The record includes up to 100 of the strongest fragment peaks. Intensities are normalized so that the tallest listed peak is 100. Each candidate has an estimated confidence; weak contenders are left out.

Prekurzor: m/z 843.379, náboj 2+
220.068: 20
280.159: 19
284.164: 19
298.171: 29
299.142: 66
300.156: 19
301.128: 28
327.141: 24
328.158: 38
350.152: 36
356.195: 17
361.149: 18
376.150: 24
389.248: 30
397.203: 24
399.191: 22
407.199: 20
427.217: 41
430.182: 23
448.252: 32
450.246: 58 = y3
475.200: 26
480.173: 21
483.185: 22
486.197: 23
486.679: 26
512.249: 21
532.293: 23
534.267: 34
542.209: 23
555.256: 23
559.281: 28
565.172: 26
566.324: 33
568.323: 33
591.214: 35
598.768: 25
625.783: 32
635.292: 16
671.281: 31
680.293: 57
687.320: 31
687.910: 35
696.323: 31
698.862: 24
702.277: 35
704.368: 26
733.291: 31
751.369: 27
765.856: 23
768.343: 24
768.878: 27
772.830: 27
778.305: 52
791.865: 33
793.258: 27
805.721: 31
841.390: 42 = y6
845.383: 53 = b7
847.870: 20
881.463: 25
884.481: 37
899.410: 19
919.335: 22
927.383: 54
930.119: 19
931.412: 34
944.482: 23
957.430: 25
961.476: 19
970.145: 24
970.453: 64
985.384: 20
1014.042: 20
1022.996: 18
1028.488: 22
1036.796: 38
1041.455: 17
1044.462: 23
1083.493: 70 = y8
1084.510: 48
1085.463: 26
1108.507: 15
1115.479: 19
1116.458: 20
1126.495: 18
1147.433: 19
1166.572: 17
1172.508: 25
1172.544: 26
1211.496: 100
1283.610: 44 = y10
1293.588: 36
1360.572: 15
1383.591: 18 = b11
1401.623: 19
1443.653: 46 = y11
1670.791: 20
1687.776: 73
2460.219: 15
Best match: ELC(+57.02)SLNQEDFFQR
Conf.: highly likely, 90%
Other contenders: none
Calculated mass: 1684.7515 Da
Matched intensity: 11%
Bonds covered: 6 of 12
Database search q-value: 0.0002
Protein: GA-binding protein alpha chain (GABPA, Q06546)
Residues the ladder does not order: E1-L2, S4-L5, N6-Q7, E8-F10, Q12-R13

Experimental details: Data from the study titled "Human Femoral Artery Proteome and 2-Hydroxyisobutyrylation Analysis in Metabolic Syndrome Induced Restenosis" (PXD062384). The sample was taken from Homo sapiens. Enzyme: trypsin. MS used: timsTOF Pro. Fragment m/z values are singly charged equivalents where a charge could be assigned, and as recorded otherwise.